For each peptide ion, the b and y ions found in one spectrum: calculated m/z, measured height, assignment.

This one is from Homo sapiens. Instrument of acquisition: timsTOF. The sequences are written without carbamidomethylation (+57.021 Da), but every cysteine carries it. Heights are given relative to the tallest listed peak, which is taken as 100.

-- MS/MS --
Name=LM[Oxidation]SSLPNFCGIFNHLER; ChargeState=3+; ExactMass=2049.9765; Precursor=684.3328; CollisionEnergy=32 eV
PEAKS
> pico 548.27 intens. 63 b5
> pico 554.30 intens. 78 y4
> pico 668.35 intens. 100 y5
> pico 752.36 intens. 93 y12 2+
> pico 815.42 intens. 14 y6
> pico 895.94 intens. 79 y15 2+
> pico 928.50 intens. 88 y7
> pico 1406.66 intens. 26 y11

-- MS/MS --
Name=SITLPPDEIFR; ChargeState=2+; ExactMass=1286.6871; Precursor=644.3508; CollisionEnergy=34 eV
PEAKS
> pico 302.17 intens. 100 b3
> pico 564.31 intens. 42 y4
> pico 776.39 intens. 64 y6
> pico 853.43 intens. 70 b8
> pico 873.45 intens. 100 y7
> pico 986.53 intens. 87 y8
> pico 1087.58 intens. 43 y9

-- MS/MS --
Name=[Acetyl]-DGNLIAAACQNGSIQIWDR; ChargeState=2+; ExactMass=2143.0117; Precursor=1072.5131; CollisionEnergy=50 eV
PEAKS
> pico 555.28 intens. 63 b5
> pico 589.31 intens. 86 y4
> pico 697.35 intens. 52 b7
> pico 717.37 intens. 71 y5
> pico 830.45 intens. 83 y6
> pico 1056.48 intens. 100 b10

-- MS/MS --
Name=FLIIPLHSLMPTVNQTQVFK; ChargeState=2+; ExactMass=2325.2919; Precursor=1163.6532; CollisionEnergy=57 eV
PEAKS
> pico 261.16 intens. 33 b2
> pico 294.18 intens. 100 y2
> pico 374.24 intens. 68 b3
> pico 393.25 intens. 47 y3
> pico 487.33 intens. 53 b4
> pico 521.31 intens. 29 y4
> pico 622.36 intens. 25 y5
> pico 697.46 intens. 25 b6
> pico 750.41 intens. 61 y6
> pico 834.52 intens. 32 b7
> pico 864.46 intens. 39 y7
> pico 921.56 intens. 54 b8
> pico 1034.64 intens. 40 b9
> pico 1161.63 intens. 12 y10
> pico 1165.68 intens. 21 b10
> pico 1292.67 intens. 39 y11
> pico 1492.78 intens. 11 y13

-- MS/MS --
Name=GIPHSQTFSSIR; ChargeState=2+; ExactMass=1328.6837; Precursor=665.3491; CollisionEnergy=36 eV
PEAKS
> pico 462.27 intens. 41 y4
> pico 609.34 intens. 59 y5
> pico 710.38 intens. 70 y6
> pico 838.44 intens. 90 y7
> pico 868.43 intens. 100 b8
> pico 925.47 intens. 41 y8
> pico 1062.53 intens. 45 y9
> pico 1155.58 intens. 18 b11
> pico 1159.59 intens. 41 y10

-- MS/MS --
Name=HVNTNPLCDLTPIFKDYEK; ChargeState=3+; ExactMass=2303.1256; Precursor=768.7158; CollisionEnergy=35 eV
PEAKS
> pico 283.64 intens. 79 b5 2+
> pico 351.18 intens. 42 b3
> pico 388.71 intens. 42 b7 2+
> pico 439.22 intens. 22 y3
> pico 452.23 intens. 49 b4
> pico 468.72 intens. 41 b8 2+
> pico 520.28 intens. 49 y8 2+
> pico 526.23 intens. 100 b9 2+
> pico 566.27 intens. 22 b5
> pico 570.80 intens. 6 y9 2+
> pico 633.30 intens. 57 b11 2+
> pico 682.34 intens. 29 y5
> pico 776.40 intens. 34 b7
> pico 829.41 intens. 38 y6
> pico 869.94 intens. 24 y14 2+
> pico 933.46 intens. 17 b16 2+
> pico 936.44 intens. 18 b8
> pico 1034.51 intens. 20 y17 2+
> pico 1039.55 intens. 39 y8
> pico 1051.46 intens. 21 b9
> pico 1140.59 intens. 49 y9
> pico 1253.68 intens. 42 y10
> pico 1265.59 intens. 26 b11

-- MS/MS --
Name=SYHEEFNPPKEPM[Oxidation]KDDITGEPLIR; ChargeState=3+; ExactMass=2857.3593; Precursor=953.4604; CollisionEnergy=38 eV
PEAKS
> pico 388.16 intens. 100 b3
> pico 646.25 intens. 19 b5
> pico 684.40 intens. 33 y6
> pico 785.45 intens. 31 y7
> pico 815.41 intens. 66 y14 2+
> pico 907.36 intens. 65 b7
> pico 976.51 intens. 68 y17 2+
> pico 1013.56 intens. 49 y9
> pico 1181.02 intens. 66 b20 2+
> pico 1358.60 intens. 43 b11

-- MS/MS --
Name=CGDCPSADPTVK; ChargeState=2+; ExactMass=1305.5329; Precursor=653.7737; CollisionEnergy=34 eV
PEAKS
> pico 246.18 intens. 47 y2
> pico 333.09 intens. 100 b3
> pico 347.23 intens. 49 y3
> pico 444.28 intens. 42 y4
> pico 493.12 intens. 53 b4
> pico 559.31 intens. 31 y5
> pico 590.17 intens. 48 b5
> pico 630.35 intens. 32 y6
> pico 717.38 intens. 61 y7
> pico 748.24 intens. 29 b7
> pico 814.43 intens. 26 y8
> pico 863.27 intens. 42 b8
> pico 974.46 intens. 16 y9
> pico 1089.49 intens. 48 y10
> pico 1146.51 intens. 55 y11
> pico 1160.43 intens. 31 b11

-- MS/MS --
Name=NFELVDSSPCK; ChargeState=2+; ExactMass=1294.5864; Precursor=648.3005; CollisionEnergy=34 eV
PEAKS
> pico 262.12 intens. 77 b2
> pico 391.16 intens. 20 b3
> pico 404.20 intens. 62 y3
> pico 491.23 intens. 80 y4
> pico 504.25 intens. 66 b4
> pico 578.26 intens. 95 y5
> pico 603.31 intens. 27 b5
> pico 693.29 intens. 100 y6
> pico 718.34 intens. 65 b6
> pico 792.36 intens. 54 y7
> pico 905.44 intens. 68 y8
> pico 1034.48 intens. 41 y9

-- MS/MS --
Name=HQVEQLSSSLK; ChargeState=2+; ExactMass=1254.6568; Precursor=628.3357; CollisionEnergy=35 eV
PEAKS
> pico 260.20 intens. 44 y2
> pico 266.12 intens. 87 b2
> pico 347.23 intens. 32 y3
> pico 365.19 intens. 100 b3
> pico 434.26 intens. 34 y4
> pico 494.24 intens. 52 b4
> pico 521.29 intens. 73 y5
> pico 622.29 intens. 25 b5
> pico 634.38 intens. 38 y6
> pico 735.38 intens. 41 b6
> pico 762.44 intens. 35 y7
> pico 822.41 intens. 36 b7
> pico 891.48 intens. 78 y8
> pico 909.44 intens. 8 b8
> pico 990.55 intens. 91 y9
> pico 996.47 intens. 48 b9
> pico 1109.56 intens. 40 b10
> pico 1118.61 intens. 58 y10

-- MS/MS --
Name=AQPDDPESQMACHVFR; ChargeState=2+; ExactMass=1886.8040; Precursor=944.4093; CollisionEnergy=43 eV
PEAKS
> pico 322.19 intens. 100 y2
> pico 421.26 intens. 34 y3
> pico 527.21 intens. 38 b5
> pico 558.31 intens. 46 y4
> pico 718.35 intens. 45 y5
> pico 789.38 intens. 26 y6
> pico 920.42 intens. 68 y7
> pico 1048.48 intens. 22 y8
> pico 1135.51 intens. 54 y9
> pico 1170.47 intens. 54 b11
> pico 1361.61 intens. 28 y11
> pico 1566.63 intens. 8 b14

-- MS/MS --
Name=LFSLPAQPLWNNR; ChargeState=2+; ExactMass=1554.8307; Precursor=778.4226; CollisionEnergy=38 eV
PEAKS
> pico 261.16 intens. 70 b2
> pico 348.19 intens. 100 b3
> pico 403.20 intens. 35 y3
> pico 461.28 intens. 31 b4
> pico 558.33 intens. 22 b5
> pico 589.28 intens. 46 y4
> pico 702.37 intens. 21 y5
> pico 757.42 intens. 21 b7
> pico 799.42 intens. 64 y6
> pico 927.48 intens. 32 y7
> pico 967.56 intens. 5 b9
> pico 998.52 intens. 19 y8
> pico 1095.57 intens. 87 y9
> pico 1208.65 intens. 14 y10
> pico 1295.69 intens. 22 y11